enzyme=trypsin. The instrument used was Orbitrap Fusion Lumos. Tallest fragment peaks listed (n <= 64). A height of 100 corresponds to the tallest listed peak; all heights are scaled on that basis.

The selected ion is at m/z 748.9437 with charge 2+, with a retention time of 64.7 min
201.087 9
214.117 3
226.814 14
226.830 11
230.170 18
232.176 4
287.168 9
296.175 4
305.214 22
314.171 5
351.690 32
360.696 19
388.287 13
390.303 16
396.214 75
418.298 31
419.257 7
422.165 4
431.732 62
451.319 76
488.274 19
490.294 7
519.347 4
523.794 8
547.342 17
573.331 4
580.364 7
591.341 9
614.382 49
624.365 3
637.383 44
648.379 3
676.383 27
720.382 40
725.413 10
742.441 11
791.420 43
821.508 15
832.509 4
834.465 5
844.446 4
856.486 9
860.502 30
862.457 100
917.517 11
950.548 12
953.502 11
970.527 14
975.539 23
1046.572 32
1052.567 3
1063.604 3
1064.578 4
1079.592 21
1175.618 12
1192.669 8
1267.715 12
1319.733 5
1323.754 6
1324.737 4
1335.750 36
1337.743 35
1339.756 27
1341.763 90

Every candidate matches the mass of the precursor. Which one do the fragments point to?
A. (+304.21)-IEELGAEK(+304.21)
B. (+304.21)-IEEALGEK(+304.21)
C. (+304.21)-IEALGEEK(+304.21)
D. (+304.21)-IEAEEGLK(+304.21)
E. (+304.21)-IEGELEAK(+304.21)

B
How many b and y ions does each candidate match? 10 for A, 12 for B, 8 for C, 6 for D and 7 for E.

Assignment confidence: high, 99%
Fragment assignments:
305.214  tag ion
314.171  internal EAL
390.303  a1
418.298  b1
451.319  y1
519.347  a2
547.342  b2
580.364  y2
637.383  y3
676.383  b3
821.508  y5
832.509  a5
860.502  b5
917.517  b6
950.548  y6
1046.572  b7
1079.592  y7
Likely interfering peptide: (+304.21)-NATEAALAEVNNQYK(+304.21) (3+, m/z 748.74): b2 490.294, b3 591.341, y2 614.382, b4 720.382, y3 742.441, b5 791.420, y4 856.486, b6 862.457, y5 970.527, b7 975.539, b9 1175.618